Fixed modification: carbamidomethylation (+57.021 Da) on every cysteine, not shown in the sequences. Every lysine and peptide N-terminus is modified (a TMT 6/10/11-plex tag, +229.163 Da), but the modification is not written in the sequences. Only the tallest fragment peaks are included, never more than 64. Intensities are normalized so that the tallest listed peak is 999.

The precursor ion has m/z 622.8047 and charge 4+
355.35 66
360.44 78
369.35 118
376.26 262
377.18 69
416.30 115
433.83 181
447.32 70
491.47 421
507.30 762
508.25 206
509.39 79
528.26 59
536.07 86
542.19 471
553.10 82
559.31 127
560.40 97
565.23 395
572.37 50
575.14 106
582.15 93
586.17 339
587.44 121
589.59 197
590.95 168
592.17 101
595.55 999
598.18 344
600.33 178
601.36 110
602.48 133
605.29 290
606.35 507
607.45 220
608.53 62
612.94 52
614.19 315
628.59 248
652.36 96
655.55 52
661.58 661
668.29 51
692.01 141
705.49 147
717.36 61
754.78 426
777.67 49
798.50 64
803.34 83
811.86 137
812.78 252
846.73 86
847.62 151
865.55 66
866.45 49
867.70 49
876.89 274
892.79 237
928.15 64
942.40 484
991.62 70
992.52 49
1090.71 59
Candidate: GEPSHEN(deam)NRQEDCVVMK - 0.85; GEPSHENN(deam)RQEDCVVMK - 0.10
Localization is not certain.
PTMs: deamidation on N7 | Precursor mass error: +0.4 ppm | Matched intensity: 61% | Bond coverage: 10 of 16 | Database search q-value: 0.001 | Protein: Macrophage mannose receptor 1 (MRC1, P22897) | Observed mass: 2487.190 Da
Ions assigned (best match):
  369.35 b5(2+)
  376.26 y1
  377.18 y1 iso1
  416.30 b2
  491.47 b7(2+)
  507.30 y2
  508.25 y2 iso1
  542.19 b12(3+)
  595.55 b13(3+)
  600.33 b4
  606.35 y3
  607.45 y3 iso1
  628.59 b14(3+)
  661.58 b15(3+)
  692.01 y15(3+)
  705.49 y4
  754.78 b11(2+) or y10(2+)
  811.86 y11(2+)
  812.78 b12(2+)
  865.55 y5
  876.89 y12(2+)
  892.79 b13(2+)
  942.40 b14(2+)
  991.62 b15(2+)

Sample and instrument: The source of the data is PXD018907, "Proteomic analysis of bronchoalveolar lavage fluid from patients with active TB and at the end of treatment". In terms of species, the sample is from Homo sapiens. enzyme=trypsin. Recorded with CID fragmentation (instrument: Orbitrap Fusion Lumos). Low-resolution MS/MS; allow 0.5 m/z on fragment masses.